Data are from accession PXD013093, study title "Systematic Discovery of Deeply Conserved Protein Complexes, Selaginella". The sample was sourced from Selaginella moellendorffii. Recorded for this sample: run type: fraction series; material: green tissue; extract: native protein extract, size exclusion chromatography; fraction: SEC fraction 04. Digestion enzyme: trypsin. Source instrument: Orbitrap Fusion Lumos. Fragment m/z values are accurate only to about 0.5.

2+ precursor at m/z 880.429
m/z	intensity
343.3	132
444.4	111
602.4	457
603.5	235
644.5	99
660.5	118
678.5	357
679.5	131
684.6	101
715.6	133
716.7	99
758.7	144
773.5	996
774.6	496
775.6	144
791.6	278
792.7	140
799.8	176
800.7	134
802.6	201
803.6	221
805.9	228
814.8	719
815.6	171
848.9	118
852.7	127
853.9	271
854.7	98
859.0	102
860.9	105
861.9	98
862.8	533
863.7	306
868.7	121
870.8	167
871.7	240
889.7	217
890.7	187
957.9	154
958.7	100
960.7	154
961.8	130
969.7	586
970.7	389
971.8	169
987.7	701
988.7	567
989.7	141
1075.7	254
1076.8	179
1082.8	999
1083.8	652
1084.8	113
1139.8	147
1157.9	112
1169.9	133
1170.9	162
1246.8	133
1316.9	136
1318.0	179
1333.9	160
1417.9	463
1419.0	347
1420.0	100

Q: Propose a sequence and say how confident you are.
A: GIDRDSEPVLSM(+15.99)TPLN (confident, 99%)

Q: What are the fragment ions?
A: y3 (343.3), y4 (444.4), y6 (678.5), y7 (791.6), y8 (890.7), y9 (987.7), b6 (644.5), b7 (773.5), b9 (969.7), b10 (1082.8), b11 (1169.9), b12 (1316.9), b13 (1417.9), b15++ (814.8), y6-H2O (660.5), precursor-H2O++ (871.7), y6 13C (679.5), b7 13C (774.6), y7 13C (792.7), b9 13C (970.7), b10 13C (1083.8), b13 13C (1419.0)

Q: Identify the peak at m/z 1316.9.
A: The ion observed at m/z 1316.9 is b12. It represents the first 12 residues (GIDRDSEPVLSM), charge 1+.